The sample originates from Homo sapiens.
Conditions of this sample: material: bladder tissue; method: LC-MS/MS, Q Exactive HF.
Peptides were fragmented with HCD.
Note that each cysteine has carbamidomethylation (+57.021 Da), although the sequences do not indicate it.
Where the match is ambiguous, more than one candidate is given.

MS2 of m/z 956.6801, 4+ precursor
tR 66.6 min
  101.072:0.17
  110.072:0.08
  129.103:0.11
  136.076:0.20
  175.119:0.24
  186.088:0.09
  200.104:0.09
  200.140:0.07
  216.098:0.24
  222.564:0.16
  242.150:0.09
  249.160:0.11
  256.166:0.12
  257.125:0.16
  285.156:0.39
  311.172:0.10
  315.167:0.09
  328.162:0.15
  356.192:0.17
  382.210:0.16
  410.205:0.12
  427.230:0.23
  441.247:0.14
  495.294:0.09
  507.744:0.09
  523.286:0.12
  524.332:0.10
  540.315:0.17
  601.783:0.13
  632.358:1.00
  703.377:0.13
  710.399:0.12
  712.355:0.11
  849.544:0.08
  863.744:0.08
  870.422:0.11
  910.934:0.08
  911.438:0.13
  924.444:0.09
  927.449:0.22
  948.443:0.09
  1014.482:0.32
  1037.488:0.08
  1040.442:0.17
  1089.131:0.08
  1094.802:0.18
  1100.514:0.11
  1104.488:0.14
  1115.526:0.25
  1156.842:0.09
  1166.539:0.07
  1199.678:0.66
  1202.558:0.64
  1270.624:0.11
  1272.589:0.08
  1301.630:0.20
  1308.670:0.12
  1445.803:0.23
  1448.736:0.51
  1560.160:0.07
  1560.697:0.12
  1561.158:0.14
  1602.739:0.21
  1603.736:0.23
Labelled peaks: 101.072 is imm Q; 110.072 is imm H; 136.076 is imm Y; 175.119 is y1; 256.166 is internal-AAL; 285.156 is a3; 507.744 is y9 2+; 524.332 is y4; 601.783 is y11 2+; 710.399 is y6; 870.422 is y7; 910.934 is y17 2+; 911.438 is y17 2+ isotope; 927.449 is y8; 1014.482 is y9; 1100.514 is y21 2+; 1115.526 is y10; 1202.558 is y11; 1272.589 is y24 2+; 1301.630 is y12
Top hit: (+42.01)-QAALYGCGCWAENTGAHNPYSTAVSTSGCGEHLVR
Certainty: 90%
Modified residues: acetylation on the N-terminus
Molecular formula: C160H239N49O55S3
Theoretical neutral mass: 3822.6573 Da
Error: +8.9 ppm
Explained intensity: 34%
Backbone bonds with an ion: 12 of 34
Organism: Homo sapiens
Measured neutral mass: 3822.691 Da
Order not shown by the fragments: Q1-A11, E12-T14, G15-N18, P19-A23, G30-E31, H32-V34